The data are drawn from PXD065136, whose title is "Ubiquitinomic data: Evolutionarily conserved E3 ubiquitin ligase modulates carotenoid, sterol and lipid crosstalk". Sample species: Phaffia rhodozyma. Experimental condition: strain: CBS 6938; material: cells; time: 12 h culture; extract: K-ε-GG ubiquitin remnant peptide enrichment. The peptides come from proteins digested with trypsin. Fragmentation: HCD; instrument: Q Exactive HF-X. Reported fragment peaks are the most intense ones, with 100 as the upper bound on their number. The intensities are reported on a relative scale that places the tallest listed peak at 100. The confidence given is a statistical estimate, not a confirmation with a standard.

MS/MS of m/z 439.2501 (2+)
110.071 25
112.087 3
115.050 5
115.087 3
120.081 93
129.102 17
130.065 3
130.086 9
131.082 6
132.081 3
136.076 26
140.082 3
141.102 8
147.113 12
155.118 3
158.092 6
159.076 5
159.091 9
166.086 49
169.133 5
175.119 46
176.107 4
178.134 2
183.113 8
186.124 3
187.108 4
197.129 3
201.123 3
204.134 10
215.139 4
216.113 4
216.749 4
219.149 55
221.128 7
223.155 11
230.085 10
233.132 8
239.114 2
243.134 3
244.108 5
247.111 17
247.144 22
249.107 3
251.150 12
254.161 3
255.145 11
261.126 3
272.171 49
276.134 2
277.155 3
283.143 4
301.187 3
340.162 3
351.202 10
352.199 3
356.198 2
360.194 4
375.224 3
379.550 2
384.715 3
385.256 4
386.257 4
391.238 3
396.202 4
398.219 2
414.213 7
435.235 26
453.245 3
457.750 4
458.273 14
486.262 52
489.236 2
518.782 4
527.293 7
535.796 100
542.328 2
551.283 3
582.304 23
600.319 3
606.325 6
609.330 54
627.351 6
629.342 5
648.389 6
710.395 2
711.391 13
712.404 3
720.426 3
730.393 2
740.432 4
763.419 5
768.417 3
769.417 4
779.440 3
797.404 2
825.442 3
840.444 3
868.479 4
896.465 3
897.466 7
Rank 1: HLYLFGK (very high, 99%)
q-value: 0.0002
Source protein: DNA polymerase (A0A0F7SGR0)
Organism: Phaffia rhodozyma
Measured neutral mass: 876.486 Da
Annotation:
- imm(H), 110.071
- imm(F), 120.081
- y1-H2O, 129.102
- y1-NH3, 130.086
- imm(Y), 136.076
- y1, 147.113
- y2-H2O, 186.124
- y2-NH3, 187.108
- y2, 204.134
- a2, 223.155
- b2, 251.150
- b4-H2O++, 255.145
- y3, 351.202
- b3-H2O, 396.202
- b3, 414.213
- b4, 527.293
- y5, 627.351
- y6, 740.432